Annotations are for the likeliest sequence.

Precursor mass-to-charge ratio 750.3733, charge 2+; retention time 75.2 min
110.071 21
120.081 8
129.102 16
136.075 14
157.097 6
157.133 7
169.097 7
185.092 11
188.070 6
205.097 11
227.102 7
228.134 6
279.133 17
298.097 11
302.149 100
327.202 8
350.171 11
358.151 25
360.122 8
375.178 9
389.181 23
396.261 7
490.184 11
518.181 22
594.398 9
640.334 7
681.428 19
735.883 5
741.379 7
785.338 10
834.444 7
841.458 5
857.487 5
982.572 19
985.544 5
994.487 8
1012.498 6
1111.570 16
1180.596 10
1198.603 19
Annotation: imm. H (110.071), imm. Y (136.075), internal SP-CO (157.097), internal SP (185.092), y1+ (205.097), internal HC(+57.02) (298.097), y2+ (302.149), b3+ (358.151), y3+ (389.181), internal PGLK (396.261), a4+ (490.184), b4+ (518.181), internal PGLKVV (594.398), y11++ (640.334), b7+ (785.338), y9+ (982.572), b9-H2O+ (994.487), b9+ (1012.498), b10+ (1111.570), b11-H2O+ (1180.596), b11+ (1198.603)
Candidates, best first:
1. YGHC(+57.02)PGLKVVSPW (prob. 0.99)
Modified residues: carbamidomethylation on C4
Chemical formula: C70H102N18O17S
Calculated mass: 1498.7391 Da
Explained intensity: 69%
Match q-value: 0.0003
Source protein: Pyruvate dehydrogenase E1 component subunit beta, mitochondrial (PDHB, P11177)
Protein's organism: Homo sapiens
Observed mass: 1498.732 Da
Order not shown by the fragments: Y1-G2, P5-L7, K8-V9

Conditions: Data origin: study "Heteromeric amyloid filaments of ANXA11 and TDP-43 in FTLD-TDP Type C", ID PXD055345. Sample: Homo sapiens. Experimental condition: material: prefrontal cortex, sarkosyl-insoluble filament extract; clinical group: FTLD-TDP type C; extract: sarkosyl-insoluble, chymotrypsin digest; fraction: 2. The digestion used chymotrypsin. Peptides were fragmented with HCD and the spectra were recorded on Q Exactive Plus.